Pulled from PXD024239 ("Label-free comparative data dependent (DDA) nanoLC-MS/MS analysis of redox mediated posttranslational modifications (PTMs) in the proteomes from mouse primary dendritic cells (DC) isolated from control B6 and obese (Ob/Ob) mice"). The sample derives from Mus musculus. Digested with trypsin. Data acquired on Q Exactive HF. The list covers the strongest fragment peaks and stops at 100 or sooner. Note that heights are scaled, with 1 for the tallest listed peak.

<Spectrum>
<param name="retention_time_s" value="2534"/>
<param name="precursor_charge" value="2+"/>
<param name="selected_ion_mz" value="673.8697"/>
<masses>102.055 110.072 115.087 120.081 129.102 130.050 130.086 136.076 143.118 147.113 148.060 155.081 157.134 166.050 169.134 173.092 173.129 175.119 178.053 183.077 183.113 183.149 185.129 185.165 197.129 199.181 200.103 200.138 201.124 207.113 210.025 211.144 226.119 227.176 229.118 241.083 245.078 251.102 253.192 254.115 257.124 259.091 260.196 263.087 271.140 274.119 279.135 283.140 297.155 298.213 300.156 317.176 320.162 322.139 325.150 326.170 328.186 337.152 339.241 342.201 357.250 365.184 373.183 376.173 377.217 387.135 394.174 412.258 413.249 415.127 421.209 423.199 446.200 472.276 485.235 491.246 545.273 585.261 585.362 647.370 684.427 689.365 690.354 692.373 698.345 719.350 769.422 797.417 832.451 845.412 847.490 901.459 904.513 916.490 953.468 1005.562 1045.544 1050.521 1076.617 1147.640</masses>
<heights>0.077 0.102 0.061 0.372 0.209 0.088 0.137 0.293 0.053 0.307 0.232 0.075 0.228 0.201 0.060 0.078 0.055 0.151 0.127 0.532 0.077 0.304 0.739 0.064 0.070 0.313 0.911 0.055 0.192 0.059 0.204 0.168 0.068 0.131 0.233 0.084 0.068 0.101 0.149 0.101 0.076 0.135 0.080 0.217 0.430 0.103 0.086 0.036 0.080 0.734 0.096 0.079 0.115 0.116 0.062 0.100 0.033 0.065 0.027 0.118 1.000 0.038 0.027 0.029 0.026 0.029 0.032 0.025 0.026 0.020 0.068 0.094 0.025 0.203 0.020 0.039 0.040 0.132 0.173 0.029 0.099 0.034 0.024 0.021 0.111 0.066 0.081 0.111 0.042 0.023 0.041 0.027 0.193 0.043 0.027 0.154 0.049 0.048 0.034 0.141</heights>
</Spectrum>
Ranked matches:
- AQAATGYVIDPIK | 99%
Modified residues: none | Elemental formula: C61H99N15O19 | Share of listed intensity explained: 40% | Bonds covered: 11 of 12 | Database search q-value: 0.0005 | Source protein: Plectin (Plec, Q9QXS1) | Location: 4113-4125 | Species: Mus musculus | Neutral mass: 1345.725 Da | Peptide ends: one end was not made by the enzyme | Stretches of unproven order: A1-Q2
What each peak is: 129.102 y1-18, 130.086 y1-17, 136.076 imm Y, 147.113 y1, 183.077 b2-17, 200.103 b2, 254.115 b3-17, 260.196 y2, 271.140 b3, 320.162 int GYV, 322.139 int TGY, 325.150 b4-17, 326.170 int IDP, 328.186 int VID, 339.241 y3-18, 357.250 y3, 421.209 int TGYV, 472.276 y4, 585.362 y5, 684.427 y6, 847.490 y7, 904.513 y8, 1005.562 y9, 1147.640 y11